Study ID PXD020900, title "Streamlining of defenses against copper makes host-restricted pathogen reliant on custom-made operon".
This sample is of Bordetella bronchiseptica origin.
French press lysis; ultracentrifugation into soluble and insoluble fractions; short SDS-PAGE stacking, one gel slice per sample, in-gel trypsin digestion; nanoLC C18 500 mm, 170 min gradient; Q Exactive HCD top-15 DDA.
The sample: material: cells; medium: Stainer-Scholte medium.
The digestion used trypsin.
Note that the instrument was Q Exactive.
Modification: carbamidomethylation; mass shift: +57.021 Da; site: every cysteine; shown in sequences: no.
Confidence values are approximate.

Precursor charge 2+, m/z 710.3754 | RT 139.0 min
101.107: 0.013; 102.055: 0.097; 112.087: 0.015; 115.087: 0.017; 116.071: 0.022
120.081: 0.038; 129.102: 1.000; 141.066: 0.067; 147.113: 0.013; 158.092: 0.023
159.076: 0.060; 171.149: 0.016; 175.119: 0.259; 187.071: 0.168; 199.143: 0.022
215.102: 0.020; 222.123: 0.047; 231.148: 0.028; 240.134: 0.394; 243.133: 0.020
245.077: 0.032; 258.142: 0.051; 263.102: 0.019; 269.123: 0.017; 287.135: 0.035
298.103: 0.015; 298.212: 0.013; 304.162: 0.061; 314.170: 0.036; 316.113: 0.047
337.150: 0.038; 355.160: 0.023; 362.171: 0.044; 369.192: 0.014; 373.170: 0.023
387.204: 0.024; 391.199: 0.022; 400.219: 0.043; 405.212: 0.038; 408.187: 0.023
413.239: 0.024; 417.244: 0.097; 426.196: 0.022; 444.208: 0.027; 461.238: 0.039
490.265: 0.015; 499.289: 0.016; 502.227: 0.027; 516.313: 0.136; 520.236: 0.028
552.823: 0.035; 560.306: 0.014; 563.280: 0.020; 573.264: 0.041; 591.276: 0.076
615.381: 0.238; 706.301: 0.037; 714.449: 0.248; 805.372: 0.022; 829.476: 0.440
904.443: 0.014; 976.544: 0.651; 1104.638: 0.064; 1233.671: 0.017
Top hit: ADEKFDVVVLER
Confidence in the match: 0.99
Also possible: none found
Formula: C63H102N16O21 | Calculated monoisotopic mass: 1418.7405 Da | Share of listed intensity explained: 67% | Protein: Elongation factor P (efp, Q7WLA9) | Residues: 56-67
Fragment ions: 175.12 (y1 +R), 304.16 (y2 +E), 417.24 (y3 +L), 516.31 (y4 +V), 615.38 (y5 +V), 714.45 (y6 +V), 829.48 (y7 +D), 976.54 (y8 +F), 1104.64 (y9 +K), 552.82 (y9^2), 1233.67 (y10 +E), 187.07 (b2 +AD), 316.11 (b3 +E), 444.21 (b4 +K), 591.28 (b5 +F), 706.30 (b6 +D), 805.37 (b7 +V), 904.44 (b8 +V), 158.09 (y1-NH3), 287.14 (y2-NH3), 400.22 (y3-NH3), 499.29 (y4-NH3), 298.10 (b3-H2O), 426.20 (b4-H2O), 573.26 (b5-H2O), 159.08 (a2), 563.28 (a5), 171.15 (int VV-CO), 199.14 (int VV), 215.10 (int DV), 243.13 (int LE), 245.08 (int DE), 263.10 (int FD), 298.21 (int VVV), 314.17 (int DVV), 355.16 (int DEK-H2O), 362.17 (int FDV), 373.17 (int DEK), 387.20 (int EKF-H2O), 391.20 (int KFD), 405.21 (int EKF), 413.24 (int DVVV), 461.24 (int FDVV), 490.27 (int KFDV), 520.24 (int DEKF), 101.11 (imm K), 102.06 (imm E), 112.09 (imm R-NH3), 120.08 (imm F)